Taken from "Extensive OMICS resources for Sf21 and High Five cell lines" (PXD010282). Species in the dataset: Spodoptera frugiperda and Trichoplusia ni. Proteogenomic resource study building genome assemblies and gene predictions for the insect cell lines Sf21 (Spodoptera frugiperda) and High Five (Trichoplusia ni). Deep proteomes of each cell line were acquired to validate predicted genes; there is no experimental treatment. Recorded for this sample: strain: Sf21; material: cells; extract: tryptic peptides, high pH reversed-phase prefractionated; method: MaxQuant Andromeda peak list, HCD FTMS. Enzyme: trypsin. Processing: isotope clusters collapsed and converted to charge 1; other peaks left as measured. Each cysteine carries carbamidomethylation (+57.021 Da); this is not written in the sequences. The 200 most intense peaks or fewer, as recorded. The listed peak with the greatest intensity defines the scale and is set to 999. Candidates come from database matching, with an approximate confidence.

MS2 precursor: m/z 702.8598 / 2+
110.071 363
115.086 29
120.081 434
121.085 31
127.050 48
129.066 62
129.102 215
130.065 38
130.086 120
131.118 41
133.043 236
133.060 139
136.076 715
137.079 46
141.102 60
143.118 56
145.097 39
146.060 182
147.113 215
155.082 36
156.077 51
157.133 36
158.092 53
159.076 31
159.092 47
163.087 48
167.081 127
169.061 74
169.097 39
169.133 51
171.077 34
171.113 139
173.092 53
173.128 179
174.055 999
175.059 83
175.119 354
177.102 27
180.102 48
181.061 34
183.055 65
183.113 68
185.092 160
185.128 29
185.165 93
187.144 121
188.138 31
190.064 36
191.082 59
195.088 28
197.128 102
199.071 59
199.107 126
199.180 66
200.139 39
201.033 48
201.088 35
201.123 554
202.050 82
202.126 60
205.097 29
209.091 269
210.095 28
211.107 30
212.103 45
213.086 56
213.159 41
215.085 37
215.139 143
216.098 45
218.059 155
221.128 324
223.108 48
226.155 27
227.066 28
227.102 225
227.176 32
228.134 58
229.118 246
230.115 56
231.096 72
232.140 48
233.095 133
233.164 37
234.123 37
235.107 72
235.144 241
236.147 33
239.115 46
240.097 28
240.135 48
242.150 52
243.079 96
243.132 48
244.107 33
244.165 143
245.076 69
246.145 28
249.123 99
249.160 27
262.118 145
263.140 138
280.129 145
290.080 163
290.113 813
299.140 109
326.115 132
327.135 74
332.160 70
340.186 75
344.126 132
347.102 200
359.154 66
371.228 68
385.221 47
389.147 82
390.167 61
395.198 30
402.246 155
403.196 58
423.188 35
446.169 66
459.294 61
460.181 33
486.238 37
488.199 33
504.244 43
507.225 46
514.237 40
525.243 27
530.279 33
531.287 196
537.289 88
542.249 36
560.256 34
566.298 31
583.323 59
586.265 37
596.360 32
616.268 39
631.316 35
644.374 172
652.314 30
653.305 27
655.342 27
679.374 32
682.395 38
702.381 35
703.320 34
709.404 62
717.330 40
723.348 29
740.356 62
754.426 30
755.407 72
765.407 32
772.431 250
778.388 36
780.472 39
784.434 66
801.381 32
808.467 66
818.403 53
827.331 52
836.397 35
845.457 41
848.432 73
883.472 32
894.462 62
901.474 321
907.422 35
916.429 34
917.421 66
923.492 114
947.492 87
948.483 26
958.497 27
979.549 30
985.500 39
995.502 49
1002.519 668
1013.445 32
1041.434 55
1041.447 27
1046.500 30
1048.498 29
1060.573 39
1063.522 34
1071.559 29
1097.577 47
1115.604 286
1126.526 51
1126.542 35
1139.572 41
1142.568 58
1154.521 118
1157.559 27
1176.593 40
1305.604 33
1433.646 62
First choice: AW(+31.99)ITEQIENLR
Probability: 0.90
Alternative assignments: none
Modifications: dioxidation on W2
Precursor error: +0.4 ppm
Share of listed intensity explained: 21%
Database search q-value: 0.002
Neutral mass: 1403.705 Da
Order taken from the database: A1-W2, N9-L10
Identified fragments:
ion	m/z
y1	175.119
y3	402.246
y4	531.287
y5	644.374
y6	772.431
y7	901.474
y8	1002.519
y9	1115.604
b2	290.113
b3	403.196
b4	504.244
y1-NH3	158.092
y3-NH3	385.221
y6-H2O	754.426
y6-NH3	755.407
y8-NH3	985.500
b4-H2O	486.238
a2	262.118
internal-TEQ	359.154
imm W	159.092